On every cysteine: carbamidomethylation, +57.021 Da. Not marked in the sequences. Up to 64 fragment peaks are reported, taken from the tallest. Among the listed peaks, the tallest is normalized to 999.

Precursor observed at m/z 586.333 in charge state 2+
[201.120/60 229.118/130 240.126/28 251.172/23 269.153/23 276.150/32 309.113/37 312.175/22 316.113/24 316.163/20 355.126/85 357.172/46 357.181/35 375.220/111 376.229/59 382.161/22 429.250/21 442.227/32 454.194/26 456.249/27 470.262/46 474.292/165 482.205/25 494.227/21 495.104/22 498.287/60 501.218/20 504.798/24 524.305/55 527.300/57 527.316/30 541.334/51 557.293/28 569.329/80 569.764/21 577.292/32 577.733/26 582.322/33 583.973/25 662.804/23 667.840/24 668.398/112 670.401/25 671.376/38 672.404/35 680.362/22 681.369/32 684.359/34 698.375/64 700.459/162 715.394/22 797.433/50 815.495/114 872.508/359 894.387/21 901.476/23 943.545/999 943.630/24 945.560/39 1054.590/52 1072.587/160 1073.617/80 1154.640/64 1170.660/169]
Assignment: VQ(deam)AGDLLVVEK (confident)
PTMs: deamidation on Q2
Matched intensity: 55%
Cleavages seen: 7 of 10
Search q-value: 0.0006
Measured neutral mass: 1170.651 Da
Stretches of unproven order: V9-K11
Peak labels:
201.120  a2
229.118  b2
357.181  b4
375.220  y3
454.194  b5-H2O
474.292  y4
680.362  b7-H2O
698.375  b7
700.459  y6
797.433  b8
815.495  y7
872.508  y8
943.545  y9
1072.587  y10

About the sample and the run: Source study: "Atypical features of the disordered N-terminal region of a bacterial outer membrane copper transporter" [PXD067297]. Source species: Caulobacter vibrioides NA1000. The sample: strain: NA1000; medium: PYE. Digestion was done with trypsin. Analysis was carried out on timsTOF Pro.